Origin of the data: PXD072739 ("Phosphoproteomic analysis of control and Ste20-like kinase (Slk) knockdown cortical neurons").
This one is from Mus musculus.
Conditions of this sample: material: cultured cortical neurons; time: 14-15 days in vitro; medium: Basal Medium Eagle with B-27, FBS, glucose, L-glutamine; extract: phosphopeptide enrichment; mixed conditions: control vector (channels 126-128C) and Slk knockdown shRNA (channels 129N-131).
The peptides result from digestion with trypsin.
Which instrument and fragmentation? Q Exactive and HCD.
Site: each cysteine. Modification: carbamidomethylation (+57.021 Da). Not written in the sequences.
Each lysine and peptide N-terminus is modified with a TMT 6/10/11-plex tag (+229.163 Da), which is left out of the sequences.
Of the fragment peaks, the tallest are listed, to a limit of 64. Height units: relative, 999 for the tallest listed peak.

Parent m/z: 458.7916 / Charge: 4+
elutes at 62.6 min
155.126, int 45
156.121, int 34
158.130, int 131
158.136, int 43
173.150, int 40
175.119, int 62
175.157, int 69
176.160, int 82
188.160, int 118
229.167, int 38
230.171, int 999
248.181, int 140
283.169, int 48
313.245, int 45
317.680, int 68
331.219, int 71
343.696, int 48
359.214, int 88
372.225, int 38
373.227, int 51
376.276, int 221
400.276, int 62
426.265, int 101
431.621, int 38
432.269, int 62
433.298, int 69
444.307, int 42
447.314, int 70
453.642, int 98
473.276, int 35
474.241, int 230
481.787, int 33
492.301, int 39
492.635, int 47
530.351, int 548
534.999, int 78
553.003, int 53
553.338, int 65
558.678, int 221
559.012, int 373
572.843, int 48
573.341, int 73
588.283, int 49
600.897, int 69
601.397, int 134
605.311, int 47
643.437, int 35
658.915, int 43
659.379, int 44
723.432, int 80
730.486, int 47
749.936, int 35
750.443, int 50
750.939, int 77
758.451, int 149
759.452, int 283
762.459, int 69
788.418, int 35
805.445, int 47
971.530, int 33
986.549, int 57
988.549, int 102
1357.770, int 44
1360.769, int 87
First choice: EDNKKPGK (secure, 99%)
Modifications: only the fixed ones
Formula: C70[13C]16H146N16[15N]4O22
Precursor mass error: +1.9 ppm
Backbone bonds with an ion: 7 of 7
Assigned peaks: {"376.276": "y1", "433.298": "y2", "530.351": "y3", "444.307": "y4++", "453.642": "y6+++", "359.214": "b1", "474.241": "b2", "588.283": "b3", "473.276": "b4++", "331.219": "a1", "230.171": "tag ion"}